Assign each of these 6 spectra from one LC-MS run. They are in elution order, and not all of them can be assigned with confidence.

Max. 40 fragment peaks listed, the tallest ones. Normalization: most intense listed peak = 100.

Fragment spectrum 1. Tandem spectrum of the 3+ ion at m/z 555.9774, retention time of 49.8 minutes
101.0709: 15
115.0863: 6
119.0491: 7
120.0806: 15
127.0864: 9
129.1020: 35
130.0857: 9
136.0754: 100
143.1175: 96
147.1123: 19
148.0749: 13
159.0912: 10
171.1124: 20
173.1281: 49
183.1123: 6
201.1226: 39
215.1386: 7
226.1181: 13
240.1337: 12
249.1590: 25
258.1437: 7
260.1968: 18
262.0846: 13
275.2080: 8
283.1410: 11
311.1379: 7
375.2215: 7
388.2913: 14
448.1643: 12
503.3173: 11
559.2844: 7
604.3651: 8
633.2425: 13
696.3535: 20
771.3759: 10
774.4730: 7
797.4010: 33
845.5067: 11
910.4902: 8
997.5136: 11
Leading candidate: YLGPQYVAGITN(+0.98)LKK
Confidence: near certain, 99%
Cleavages seen: 8 of 14; Species: Homo sapiens
Explained peaks:
101.0709: 15 Imm-Q
115.0863: 6 n/a
119.0491: 7 n/a
120.0806: 15 n/a
127.0864: 9 n/a
129.1020: 35 y1-H2O
130.0857: 9 y1-NH3
136.0754: 100 Imm-Y
143.1175: 96 n/a
147.1123: 19 y1
148.0749: 13 n/a
159.0912: 10 n/a
171.1124: 20 n/a
173.1281: 49 n/a
183.1123: 6 n/a
201.1226: 39 n/a
215.1386: 7 n/a
226.1181: 13 n/a
240.1337: 12 n/a
249.1590: 25 a2
258.1437: 7 n/a
260.1968: 18 n/a
262.0846: 13 n/a
275.2080: 8 y2
283.1410: 11 internal GPQ
311.1379: 7 n/a
375.2215: 7 n/a
388.2913: 14 y3
448.1643: 12 n/a
503.3173: 11 y4
559.2844: 7 b5
604.3651: 8 y5
633.2425: 13 n/a
696.3535: 20 n/a
771.3759: 10 n/a
774.4730: 7 y7
797.4010: 33 n/a
845.5067: 11 y8
910.4902: 8 n/a
997.5136: 11 n/a

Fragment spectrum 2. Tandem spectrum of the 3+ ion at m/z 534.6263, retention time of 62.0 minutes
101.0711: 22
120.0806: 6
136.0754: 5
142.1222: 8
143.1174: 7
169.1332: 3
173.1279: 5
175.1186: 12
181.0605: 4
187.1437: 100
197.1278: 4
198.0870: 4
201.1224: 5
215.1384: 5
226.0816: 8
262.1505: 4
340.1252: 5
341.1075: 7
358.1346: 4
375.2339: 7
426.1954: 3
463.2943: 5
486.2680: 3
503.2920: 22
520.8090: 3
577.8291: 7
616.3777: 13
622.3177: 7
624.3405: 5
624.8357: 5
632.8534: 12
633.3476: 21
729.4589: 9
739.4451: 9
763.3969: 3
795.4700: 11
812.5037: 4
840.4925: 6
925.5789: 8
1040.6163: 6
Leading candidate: NNLPISISSNVSISR isolated at M+1
Confidence: long shot, 30%
Explained peaks:
101.0711: 22 n/a
120.0806: 6 n/a
136.0754: 5 n/a
142.1222: 8 n/a
143.1174: 7 n/a
169.1332: 3 n/a
173.1279: 5 n/a
175.1186: 12 y1
181.0605: 4 n/a
187.1437: 100 n/a
197.1278: 4 n/a
198.0870: 4 n/a
201.1224: 5 n/a
215.1384: 5 n/a
226.0816: 8 n/a
262.1505: 4 y2
340.1252: 5 n/a
341.1075: 7 n/a
358.1346: 4 n/a
375.2339: 7 y3
426.1954: 3 n/a
463.2943: 5 n/a
486.2680: 3 n/a
503.2920: 22 n/a
520.8090: 3 n/a
577.8291: 7 n/a
616.3777: 13 n/a
622.3177: 7 b6-NH3
624.3405: 5 n/a
624.8357: 5 n/a
632.8534: 12 n/a
633.3476: 21 n/a
729.4589: 9 n/a
739.4451: 9 n/a
763.3969: 3 n/a
795.4700: 11 n/a
812.5037: 4 n/a
840.4925: 6 n/a
925.5789: 8 n/a
1040.6163: 6 n/a

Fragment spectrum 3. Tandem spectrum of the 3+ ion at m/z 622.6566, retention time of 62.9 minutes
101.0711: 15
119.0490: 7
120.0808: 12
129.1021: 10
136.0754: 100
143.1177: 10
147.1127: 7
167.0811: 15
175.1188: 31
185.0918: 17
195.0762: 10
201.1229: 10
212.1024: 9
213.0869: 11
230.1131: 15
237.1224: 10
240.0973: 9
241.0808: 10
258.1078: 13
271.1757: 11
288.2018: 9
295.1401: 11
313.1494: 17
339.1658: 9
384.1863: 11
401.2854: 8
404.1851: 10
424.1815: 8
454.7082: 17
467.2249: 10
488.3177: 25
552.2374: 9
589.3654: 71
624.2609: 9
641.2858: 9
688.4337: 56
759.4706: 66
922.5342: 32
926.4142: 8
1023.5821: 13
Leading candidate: no confident match

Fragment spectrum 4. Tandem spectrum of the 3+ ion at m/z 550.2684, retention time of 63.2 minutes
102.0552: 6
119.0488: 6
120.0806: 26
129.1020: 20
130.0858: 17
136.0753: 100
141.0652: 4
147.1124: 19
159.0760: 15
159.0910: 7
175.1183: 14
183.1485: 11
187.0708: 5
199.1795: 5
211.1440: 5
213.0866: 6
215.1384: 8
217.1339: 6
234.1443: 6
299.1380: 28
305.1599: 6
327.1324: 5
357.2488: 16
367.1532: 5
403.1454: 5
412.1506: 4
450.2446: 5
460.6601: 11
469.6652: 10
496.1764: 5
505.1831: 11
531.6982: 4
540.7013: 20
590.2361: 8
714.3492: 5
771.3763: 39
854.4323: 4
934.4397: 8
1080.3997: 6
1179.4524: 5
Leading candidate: ELGIC(+57.02)PDDAAVIPIK and a calcium ion in place of two protons (+37.947 Da), position not fixed by the fragments
Confidence: toss-up, 40%
Explained peaks:
102.0552: 6 n/a
119.0488: 6 n/a
120.0806: 26 n/a
129.1020: 20 y1-H2O
130.0858: 17 y1-NH3
136.0753: 100 n/a
141.0652: 4 n/a
147.1124: 19 y1
159.0760: 15 n/a
159.0910: 7 n/a
175.1183: 14 n/a
183.1485: 11 n/a
187.0708: 5 n/a
199.1795: 5 n/a
211.1440: 5 n/a
213.0866: 6 n/a
215.1384: 8 n/a
217.1339: 6 n/a
234.1443: 6 n/a
299.1380: 28 n/a
305.1599: 6 n/a
327.1324: 5 n/a
357.2488: 16 y3
367.1532: 5 n/a
403.1454: 5 n/a
412.1506: 4 n/a
450.2446: 5 n/a
460.6601: 11 n/a
469.6652: 10 n/a
496.1764: 5 n/a
505.1831: 11 n/a
531.6982: 4 n/a
540.7013: 20 n/a
590.2361: 8 n/a
714.3492: 5 n/a
771.3763: 39 n/a
854.4323: 4 n/a
934.4397: 8 n/a
1080.3997: 6 b10
1179.4524: 5 b11

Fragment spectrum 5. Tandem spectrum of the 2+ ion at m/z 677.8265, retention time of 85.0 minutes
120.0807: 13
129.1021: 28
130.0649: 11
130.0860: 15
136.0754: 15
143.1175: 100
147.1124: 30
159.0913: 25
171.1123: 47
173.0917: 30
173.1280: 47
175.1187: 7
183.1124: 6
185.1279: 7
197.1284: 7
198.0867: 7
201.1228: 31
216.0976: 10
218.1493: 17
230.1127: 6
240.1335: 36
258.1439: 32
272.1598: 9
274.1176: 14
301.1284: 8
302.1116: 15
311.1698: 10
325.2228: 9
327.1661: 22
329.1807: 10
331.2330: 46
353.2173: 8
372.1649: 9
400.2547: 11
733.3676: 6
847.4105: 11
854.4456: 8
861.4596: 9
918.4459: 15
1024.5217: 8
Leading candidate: GISLANWMC(+47.98)LAK
Confidence: long shot, 35%
Explained peaks:
120.0807: 13 n/a
129.1021: 28 y1-H2O
130.0649: 11 n/a
130.0860: 15 y1-NH3
136.0754: 15 n/a
143.1175: 100 a2
147.1124: 30 y1
159.0913: 25 Imm-W
171.1123: 47 b2
173.0917: 30 n/a
173.1280: 47 n/a
175.1187: 7 n/a
183.1124: 6 n/a
185.1279: 7 internal LA
197.1284: 7 n/a
198.0867: 7 n/a
201.1228: 31 y2-NH3
216.0976: 10 n/a
218.1493: 17 y2
230.1127: 6 n/a
240.1335: 36 b3-H2O
258.1439: 32 b3
272.1598: 9 internal SLA
274.1176: 14 n/a
301.1284: 8 internal NW
302.1116: 15 n/a
311.1698: 10 n/a
325.2228: 9 n/a
327.1661: 22 n/a
329.1807: 10 n/a
331.2330: 46 y3
353.2173: 8 b4-H2O
372.1649: 9 internal ANW
400.2547: 11 n/a
733.3676: 6 n/a
847.4105: 11 n/a
854.4456: 8 n/a
861.4596: 9 n/a
918.4459: 15 n/a
1024.5217: 8 n/a

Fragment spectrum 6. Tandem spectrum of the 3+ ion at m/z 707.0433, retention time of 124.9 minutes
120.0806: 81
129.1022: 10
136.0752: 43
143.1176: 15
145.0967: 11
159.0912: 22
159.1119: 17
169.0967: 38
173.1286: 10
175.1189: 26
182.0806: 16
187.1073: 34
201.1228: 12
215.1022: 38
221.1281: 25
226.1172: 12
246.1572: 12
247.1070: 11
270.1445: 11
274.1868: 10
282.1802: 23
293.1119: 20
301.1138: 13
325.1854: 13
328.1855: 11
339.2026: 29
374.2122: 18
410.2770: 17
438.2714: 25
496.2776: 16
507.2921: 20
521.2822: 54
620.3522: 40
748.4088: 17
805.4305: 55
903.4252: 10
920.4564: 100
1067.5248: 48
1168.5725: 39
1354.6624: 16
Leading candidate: VDIPALGVSVTFN(+0.98)GQVFQAR
Confidence: near certain, 99%
Cleavages seen: 14 of 19; Species: Homo sapiens
Explained peaks:
120.0806: 81 Imm-F
129.1022: 10 n/a
136.0752: 43 n/a
143.1176: 15 n/a
145.0967: 11 n/a
159.0912: 22 n/a
159.1119: 17 n/a
169.0967: 38 internal PA
173.1286: 10 internal VT-CO
175.1189: 26 y1
182.0806: 16 n/a
187.1073: 34 a2
201.1228: 12 internal VT
215.1022: 38 b2
221.1281: 25 n/a
226.1172: 12 n/a
246.1572: 12 y2
247.1070: 11 n/a
270.1445: 11 n/a
274.1868: 10 n/a
282.1802: 23 internal IPA
293.1119: 20 n/a
301.1138: 13 internal N(+0.98)GQ
325.1854: 13 n/a
328.1855: 11 b3
339.2026: 29 internal PALG
374.2122: 18 y3
410.2770: 17 n/a
438.2714: 25 internal PALGV
496.2776: 16 b5
507.2921: 20 n/a
521.2822: 54 y4
620.3522: 40 y5
748.4088: 17 y6
805.4305: 55 y7
903.4252: 10 y8-NH3
920.4564: 100 y8
1067.5248: 48 y9
1168.5725: 39 y10
1354.6624: 16 y12

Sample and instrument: The study's record names Mycobacterium tuberculosis and Homo sapiens. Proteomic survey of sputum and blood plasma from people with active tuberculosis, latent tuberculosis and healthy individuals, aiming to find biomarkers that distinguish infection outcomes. Proteins digested by filter-aided sample preparation (FASP) with trypsin; shotgun LC-MS/MS on an Ultimate 3000 nano-LC coupled to a Q Exactive mass spectrometer, data-dependent acquisition. The sample: extract: FASP tryptic digest. The enzyme used for digestion was trypsin. The mass spectrometer used was Q Exactive, with HCD as the fragmentation method.